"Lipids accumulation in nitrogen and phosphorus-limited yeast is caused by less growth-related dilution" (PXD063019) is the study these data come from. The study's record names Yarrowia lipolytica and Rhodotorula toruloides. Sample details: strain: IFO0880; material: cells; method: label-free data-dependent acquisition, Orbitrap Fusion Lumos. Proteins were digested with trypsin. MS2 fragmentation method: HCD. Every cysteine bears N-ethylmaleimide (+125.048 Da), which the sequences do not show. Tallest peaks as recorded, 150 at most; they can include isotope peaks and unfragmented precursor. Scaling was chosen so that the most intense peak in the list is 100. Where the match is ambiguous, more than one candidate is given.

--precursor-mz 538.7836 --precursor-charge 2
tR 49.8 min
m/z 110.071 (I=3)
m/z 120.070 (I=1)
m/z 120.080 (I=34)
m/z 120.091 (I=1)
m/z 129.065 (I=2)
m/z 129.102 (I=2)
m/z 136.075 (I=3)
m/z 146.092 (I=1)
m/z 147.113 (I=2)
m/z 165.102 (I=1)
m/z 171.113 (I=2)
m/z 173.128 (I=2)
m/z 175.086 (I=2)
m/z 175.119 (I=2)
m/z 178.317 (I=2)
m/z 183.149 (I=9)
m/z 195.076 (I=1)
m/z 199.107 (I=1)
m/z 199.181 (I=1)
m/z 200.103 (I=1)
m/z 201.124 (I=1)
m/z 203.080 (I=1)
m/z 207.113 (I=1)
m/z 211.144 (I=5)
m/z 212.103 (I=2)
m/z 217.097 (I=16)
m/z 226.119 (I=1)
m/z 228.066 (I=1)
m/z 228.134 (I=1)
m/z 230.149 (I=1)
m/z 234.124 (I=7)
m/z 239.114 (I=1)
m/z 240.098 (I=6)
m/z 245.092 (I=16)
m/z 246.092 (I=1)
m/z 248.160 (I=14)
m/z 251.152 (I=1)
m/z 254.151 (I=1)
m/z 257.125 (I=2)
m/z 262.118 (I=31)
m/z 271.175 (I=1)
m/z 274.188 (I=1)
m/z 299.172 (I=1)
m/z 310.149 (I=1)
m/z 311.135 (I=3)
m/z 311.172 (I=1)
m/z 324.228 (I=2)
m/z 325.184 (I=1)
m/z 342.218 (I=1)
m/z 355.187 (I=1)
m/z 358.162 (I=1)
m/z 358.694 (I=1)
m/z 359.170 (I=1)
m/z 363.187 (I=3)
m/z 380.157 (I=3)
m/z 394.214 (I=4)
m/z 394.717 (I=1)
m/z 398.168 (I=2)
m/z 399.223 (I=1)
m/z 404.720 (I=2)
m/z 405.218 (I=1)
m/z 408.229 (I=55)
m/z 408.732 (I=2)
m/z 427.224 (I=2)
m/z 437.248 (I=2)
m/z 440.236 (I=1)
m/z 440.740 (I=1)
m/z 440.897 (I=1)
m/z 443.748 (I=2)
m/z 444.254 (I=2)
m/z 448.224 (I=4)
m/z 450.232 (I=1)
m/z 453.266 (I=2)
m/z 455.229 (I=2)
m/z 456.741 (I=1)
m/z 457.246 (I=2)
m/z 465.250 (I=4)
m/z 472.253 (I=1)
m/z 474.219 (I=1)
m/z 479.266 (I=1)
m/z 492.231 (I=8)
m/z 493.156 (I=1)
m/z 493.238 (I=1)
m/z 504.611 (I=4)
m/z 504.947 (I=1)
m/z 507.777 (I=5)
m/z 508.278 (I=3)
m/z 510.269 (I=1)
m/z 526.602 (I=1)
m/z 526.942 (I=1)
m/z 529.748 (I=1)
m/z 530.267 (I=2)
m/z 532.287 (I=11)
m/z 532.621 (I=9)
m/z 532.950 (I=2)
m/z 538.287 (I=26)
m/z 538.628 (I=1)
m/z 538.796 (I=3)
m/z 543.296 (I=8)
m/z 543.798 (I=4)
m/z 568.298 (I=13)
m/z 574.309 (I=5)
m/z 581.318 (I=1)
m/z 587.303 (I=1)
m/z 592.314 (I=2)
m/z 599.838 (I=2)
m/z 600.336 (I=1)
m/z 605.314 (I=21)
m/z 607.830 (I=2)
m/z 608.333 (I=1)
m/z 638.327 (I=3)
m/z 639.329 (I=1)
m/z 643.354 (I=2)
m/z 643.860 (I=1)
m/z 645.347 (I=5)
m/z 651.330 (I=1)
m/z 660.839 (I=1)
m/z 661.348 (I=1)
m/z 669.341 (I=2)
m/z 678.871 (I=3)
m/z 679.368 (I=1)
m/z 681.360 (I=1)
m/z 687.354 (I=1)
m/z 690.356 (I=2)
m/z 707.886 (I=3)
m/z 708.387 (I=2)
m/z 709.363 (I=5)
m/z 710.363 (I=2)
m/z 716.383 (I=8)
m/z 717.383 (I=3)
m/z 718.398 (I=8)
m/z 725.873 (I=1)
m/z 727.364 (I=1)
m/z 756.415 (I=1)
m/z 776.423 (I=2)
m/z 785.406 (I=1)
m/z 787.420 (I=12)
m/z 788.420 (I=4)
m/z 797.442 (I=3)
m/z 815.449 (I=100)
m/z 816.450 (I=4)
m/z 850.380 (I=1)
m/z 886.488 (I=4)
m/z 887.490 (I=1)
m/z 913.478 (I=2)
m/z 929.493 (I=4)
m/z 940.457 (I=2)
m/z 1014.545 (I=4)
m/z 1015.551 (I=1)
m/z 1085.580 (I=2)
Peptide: FNPILQ[+0.9840]DTK [0.99]
Modifications: deamidation on Q6 | Formula: C49H77N11O16 | Share of listed intensity explained: 56% | Bond coverage: 8 of 8
Fragment annotation:
120.080	Imm-F
129.102	y1-H2O+
147.113	y1+
183.149	PI-CO internal
211.144	PI internal
212.103	NP internal
230.149	y2-H2O+
234.124	a2+
245.092	b2-NH3+
248.160	y2+
262.118	b2+
324.228	PIL internal
325.184	NPI internal
358.162	LQ[+0.9840]D internal
359.170	b3+
363.187	y3+
399.223	y7-H2O++
408.229	y7++
408.732	y7++ iso1
455.229	b4-NH3+
456.741	y8-NH3++
465.250	y8++
472.253	b4+
474.219	y4-H2O+
492.231	y4+
493.238	y4+ iso1
530.267	p-NH3++
568.298	PILQ[+0.9840]D internal
587.303	y5-H2O+
605.314	y5+
669.341	PILQ[+0.9840]DT internal
718.398	y6+
797.442	y7-H2O+
815.449	y7+
816.450	y7+ iso1
929.493	y8+